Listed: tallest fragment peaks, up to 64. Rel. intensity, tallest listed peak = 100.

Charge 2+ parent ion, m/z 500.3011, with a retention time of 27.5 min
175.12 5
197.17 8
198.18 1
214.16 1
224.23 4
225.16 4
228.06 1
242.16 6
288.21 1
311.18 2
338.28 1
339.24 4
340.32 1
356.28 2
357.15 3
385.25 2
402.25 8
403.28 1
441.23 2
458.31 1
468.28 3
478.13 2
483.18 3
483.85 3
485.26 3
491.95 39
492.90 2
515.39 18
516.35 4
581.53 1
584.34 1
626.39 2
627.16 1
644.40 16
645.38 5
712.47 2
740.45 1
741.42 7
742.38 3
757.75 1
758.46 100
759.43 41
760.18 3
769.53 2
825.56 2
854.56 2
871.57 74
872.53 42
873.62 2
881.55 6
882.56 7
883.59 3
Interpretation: KLNEINLR, probability 99%
Modifications: none | Chemical formula: C43H78N14O13 | Calculated mass: 998.5873 Da | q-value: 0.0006 | Neutral mass: 998.588 Da
Assignments: [(175.12, "y1"), (224.23, "b2-H2O"), (225.16, "b2-NH3"), (242.16, "b2"), (288.21, "y2"), (339.24, "b3-NH3"), (356.28, "b3"), (385.25, "y3-NH3"), (402.25, "y3"), (403.28, "y3 iso1"), (468.28, "b4-NH3"), (485.26, "b4"), (515.39, "y4"), (516.35, "y4 iso1"), (626.39, "y5-H2O"), (644.40, "y5"), (645.38, "y5 iso1"), (712.47, "b6"), (741.42, "y6-NH3"), (742.38, "y6-NH3 iso1"), (758.46, "y6"), (759.43, "y6 iso1"), (825.56, "b7"), (854.56, "y7-NH3"), (871.57, "y7"), (872.53, "y7 iso1")]

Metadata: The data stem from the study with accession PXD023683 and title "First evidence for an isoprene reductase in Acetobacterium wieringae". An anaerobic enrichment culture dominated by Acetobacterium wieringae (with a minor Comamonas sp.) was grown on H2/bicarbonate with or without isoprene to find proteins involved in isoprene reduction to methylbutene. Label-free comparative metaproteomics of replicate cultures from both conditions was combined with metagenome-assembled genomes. Recorded for this sample: organism: enrichment culture (Acetobacterium wieringae and Comamonas sp.); material: cells; medium: H2/bicarbonate minimal medium; treatment: isoprene; time: 10 days. The proteins underwent trypsin digestion. Instrument used: Orbitrap Fusion Lumos. Fragmentation used: HCD. Fragments were measured at unit resolution, so match them within 0.5 m/z.